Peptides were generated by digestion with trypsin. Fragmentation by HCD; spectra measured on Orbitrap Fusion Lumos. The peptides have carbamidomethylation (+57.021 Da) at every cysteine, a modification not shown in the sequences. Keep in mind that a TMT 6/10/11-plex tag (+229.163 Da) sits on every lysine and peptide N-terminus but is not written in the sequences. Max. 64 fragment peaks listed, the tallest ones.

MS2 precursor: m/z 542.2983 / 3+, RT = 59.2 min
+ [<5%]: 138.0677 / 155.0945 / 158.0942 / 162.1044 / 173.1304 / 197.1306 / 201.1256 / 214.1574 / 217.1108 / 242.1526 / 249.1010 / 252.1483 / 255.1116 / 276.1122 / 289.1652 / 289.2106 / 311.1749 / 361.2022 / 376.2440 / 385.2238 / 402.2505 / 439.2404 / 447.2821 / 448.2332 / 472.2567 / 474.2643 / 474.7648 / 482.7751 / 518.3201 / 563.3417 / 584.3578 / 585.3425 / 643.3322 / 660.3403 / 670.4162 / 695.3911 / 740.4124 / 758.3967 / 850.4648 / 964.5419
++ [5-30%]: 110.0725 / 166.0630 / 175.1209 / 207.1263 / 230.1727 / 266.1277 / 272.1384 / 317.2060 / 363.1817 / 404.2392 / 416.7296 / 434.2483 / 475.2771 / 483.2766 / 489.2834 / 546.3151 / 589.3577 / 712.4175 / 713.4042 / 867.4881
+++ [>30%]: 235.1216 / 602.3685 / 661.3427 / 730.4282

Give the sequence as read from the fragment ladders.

Precursor record: m/z 542.2983 | charge 3+ | neutral mass 1623.873 Da.

Start at 19.018 (water plus a proton) and follow the y series from the C-terminus:
y1 175.1209: +156.1031 = R
y2 289.1652: +114.0443 = N
y3 402.2505: +113.0853 = L/I
y4 489.2834: +87.0329 = S
y5 602.3685: +113.0851 = L/I
y6 730.4282: +128.0597 = Q
y7 867.4881: +137.0599 = H
y8 964.5419: +97.0538 = P
From the end of the y ladder to the whole peptide (MH+): 660.34 = a gap of unknown composition

Starting from a proton (1.007), the b series reads from the N-terminus:
b1 317.2060: +316.1987 = S with the terminal +229.16
b2 404.2392: +87.0332 = S
b3 475.2771: +71.0379 = A
b4 546.3151: +71.0380 = A
b5 661.3427: +115.0276 = D
b6 758.3967: +97.0540 = P

The peptide that matches is SSAADPHQLSLNR, with a calculated mass of 1623.853 Da. The mass differences alone cannot distinguish L from I.

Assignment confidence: firm
Assigned peaks: b5+ = 661.3427, y6+ = 730.4282, int PH = 235.1216, y5+ = 602.3685, immonium H = 110.0725, y7++ = 434.2483, y4+ = 489.2834, b4+ = 546.3151, b3+ = 475.2771, int PH-CO = 207.1263, y6-NH3+ = 713.4042, intact tag = 230.1727, y1+ = 175.1209, y7+ = 867.4881, int HQ = 266.1277, b2+ = 404.2392, int PHQ = 363.1817, b1+ = 317.2060, y2-NH3+ = 272.1384, y6-H2O+ = 712.4175, y8++ isotope = 483.2766, a3+ = 447.2821, y8++ = 482.7751, b6+ = 758.3967, a4+ = 518.3201, y2+ = 289.1652, b5-H2O+ = 643.3322, y3+ = 402.2505, a1+ = 289.2106, y8+ = 964.5419, a2+ = 376.2440, y1-NH3+ = 158.0942, y4-NH3+ = 472.2567, int LS-CO = 173.1304, int QL = 242.1526, int LS = 201.1256, b7++ = 448.2332, y3-NH3+ = 385.2238, y5-NH3+ = 585.3425, y8-NH3++ isotope = 474.7648, y5-H2O+ = 584.3578, y7-NH3+ = 850.4648, int QL-CO = 214.1574, y8-NH3++ = 474.2643